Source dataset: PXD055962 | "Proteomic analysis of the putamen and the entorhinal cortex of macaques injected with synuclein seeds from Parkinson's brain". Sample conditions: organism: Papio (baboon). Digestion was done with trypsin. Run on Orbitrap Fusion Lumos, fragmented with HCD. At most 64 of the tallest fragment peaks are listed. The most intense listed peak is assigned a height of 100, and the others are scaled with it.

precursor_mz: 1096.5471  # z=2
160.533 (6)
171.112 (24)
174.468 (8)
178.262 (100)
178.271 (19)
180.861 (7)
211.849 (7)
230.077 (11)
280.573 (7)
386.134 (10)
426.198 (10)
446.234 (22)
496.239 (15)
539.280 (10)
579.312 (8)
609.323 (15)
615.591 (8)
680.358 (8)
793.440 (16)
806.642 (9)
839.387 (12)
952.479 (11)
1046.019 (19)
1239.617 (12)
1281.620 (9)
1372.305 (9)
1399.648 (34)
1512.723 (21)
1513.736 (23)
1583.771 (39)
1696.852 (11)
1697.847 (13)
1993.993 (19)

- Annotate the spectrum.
    171.112 a2+
  446.234 y4+
  496.239 b5+
  579.312 internal PPEAIA
  609.323 b6+
  680.358 b7+
  793.440 b8+
  839.387 y7+
  952.479 y8+
  1046.019 y19++
  1239.617 y11+
  1399.648 y12+
  1512.723 y13+
  1513.736 y13+ isotope
  1583.771 y14+
  1696.852 y15+
  1697.847 y15+ isotope
  1993.993 y18+

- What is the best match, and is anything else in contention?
  TPPEAIALC(cam)SSLLEYTPSSR (prob. 0.99)

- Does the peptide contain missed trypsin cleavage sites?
  None were missed.